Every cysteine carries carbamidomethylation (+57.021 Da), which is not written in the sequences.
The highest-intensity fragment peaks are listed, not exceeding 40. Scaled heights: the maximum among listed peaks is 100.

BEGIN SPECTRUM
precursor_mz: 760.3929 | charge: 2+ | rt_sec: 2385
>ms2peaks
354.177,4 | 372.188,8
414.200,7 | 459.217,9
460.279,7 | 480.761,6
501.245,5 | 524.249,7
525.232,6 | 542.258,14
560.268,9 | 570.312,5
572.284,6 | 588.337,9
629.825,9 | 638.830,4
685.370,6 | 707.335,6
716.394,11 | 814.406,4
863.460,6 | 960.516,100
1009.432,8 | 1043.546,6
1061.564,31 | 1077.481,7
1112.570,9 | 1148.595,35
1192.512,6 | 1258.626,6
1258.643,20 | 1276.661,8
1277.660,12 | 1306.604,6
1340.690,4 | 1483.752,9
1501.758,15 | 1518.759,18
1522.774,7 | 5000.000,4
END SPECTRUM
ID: GSVQSTPFQQAIEK
Reliability: confident
Other candidates: none in contention
Modified residues: none; Formula: C66H106N18O23; Calculated mass: 1518.7678 Da; Error: +2.3 ppm; Bond coverage: 8 of 13; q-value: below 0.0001; Observed mass: 1518.771 Da; Stretches of unproven order: G1-V3, A11-K14
Peak identities:
mz,ion
354.18,b4-18
372.19,b4
414.20,QSTP internal
459.22,b5
460.28,y4
480.76,y8^2
501.25,PFQQ internal
542.26,b6-18
560.27,b6
572.28,PFQQA internal
588.34,y5
629.83,y11-18^2
638.83,y11^2
685.37,PFQQAI internal
716.39,y6
863.46,y7
960.52,y8
1043.55,y9-18
1061.56,y9
1148.60,y10
1258.64,y11-18
1276.66,y11
1277.66,y11+i

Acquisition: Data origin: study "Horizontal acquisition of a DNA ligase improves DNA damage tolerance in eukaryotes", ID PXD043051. Species sampled: Adineta vaga. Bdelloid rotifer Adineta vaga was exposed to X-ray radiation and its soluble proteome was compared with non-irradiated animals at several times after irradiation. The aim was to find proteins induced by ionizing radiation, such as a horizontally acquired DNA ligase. Sample details: material: whole animal soluble protein extract. Proteolytic enzyme: trypsin. Which instrument? timsTOF Pro.